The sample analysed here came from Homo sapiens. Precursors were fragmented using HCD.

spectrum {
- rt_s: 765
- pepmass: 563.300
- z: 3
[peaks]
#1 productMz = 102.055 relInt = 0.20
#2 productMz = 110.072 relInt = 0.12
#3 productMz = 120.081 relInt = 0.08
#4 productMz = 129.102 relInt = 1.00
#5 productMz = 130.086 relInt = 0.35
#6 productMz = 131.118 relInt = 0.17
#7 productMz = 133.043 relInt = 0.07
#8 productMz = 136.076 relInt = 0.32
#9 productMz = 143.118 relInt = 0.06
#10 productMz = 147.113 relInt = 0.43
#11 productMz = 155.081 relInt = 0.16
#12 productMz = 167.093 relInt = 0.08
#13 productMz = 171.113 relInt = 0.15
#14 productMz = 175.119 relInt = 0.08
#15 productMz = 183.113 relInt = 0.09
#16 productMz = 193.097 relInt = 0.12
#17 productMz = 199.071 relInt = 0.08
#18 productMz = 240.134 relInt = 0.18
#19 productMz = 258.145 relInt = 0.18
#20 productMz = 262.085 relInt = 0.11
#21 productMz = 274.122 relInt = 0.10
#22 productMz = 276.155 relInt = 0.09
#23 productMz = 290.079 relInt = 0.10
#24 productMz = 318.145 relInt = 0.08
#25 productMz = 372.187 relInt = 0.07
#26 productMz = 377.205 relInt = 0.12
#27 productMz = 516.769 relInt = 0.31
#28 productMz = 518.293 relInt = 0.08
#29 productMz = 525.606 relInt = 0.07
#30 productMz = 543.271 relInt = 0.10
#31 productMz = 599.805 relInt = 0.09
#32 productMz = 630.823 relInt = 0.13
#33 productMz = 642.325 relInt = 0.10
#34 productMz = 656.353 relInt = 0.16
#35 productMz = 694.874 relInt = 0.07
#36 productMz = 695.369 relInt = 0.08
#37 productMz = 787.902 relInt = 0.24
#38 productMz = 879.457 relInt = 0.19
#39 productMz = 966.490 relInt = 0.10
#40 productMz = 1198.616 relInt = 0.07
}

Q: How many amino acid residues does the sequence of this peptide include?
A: 15 residues long.

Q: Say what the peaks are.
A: 147.113 -> y1+; 276.155 -> y2+; 377.205 -> y3+; 516.769 -> y9++; 630.823 -> y11++; 694.874 -> y12++; 787.902 -> y14++; 525.606 -> y14+++; 171.113 -> b2+; 656.353 -> b6+; 1198.616 -> b11+; 599.805 -> b11++; 129.102 -> y1-H2O+; 130.086 -> y1-NH3+; 258.145 -> y2-H2O+; 143.118 -> a2+; 102.055 -> imm E; 695.369 -> y12++ 13C

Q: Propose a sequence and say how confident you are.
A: IGEKLDEREAGITEK, 99%